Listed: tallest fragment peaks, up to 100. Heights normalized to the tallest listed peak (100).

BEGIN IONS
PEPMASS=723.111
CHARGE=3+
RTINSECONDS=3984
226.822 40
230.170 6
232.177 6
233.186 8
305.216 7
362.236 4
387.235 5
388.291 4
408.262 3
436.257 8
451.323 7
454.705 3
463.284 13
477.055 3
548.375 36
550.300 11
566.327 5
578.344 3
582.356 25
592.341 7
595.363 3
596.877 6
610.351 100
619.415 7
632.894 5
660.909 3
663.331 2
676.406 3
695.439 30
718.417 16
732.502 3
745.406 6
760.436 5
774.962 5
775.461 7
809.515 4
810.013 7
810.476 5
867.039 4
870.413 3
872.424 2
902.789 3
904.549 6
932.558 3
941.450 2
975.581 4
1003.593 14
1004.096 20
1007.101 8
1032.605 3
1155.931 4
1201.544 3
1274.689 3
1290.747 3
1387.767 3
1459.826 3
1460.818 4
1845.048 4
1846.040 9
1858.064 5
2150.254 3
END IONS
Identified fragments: 451.323 -> y1 | 548.375 -> y2 | 619.415 -> y3 | 732.502 -> y4 | 904.549 -> y6 | 975.581 -> y7 | 809.515 -> y10²⁺ | 436.257 -> b1 | 550.300 -> b2 | 760.436 -> b4 | 596.877 -> b5²⁺ | 660.909 -> b7²⁺ | 718.417 -> b8²⁺ | 774.962 -> b9²⁺ | 810.476 -> b10²⁺ | 695.439 -> y8-H2O²⁺ | 408.262 -> a1 | 305.216 -> intact tag | 775.461 -> b9²⁺+i | 810.013 -> y10²⁺+i
Interpretation: [TMTpro]-MNPLK[TMTpro]AGDIAPK[TMTpro]
Match confidence: fairly high
Modified residues: a TMTpro tag on the N-terminus, a TMTpro tag on K5 and a TMTpro tag on K12 | Share of listed intensity explained: 33% | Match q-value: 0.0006 | Precursor neutral mass: 2166.311 Da

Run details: The proteins were cleaved with trypsin. For these measurements the instrument was Orbitrap Fusion Lumos.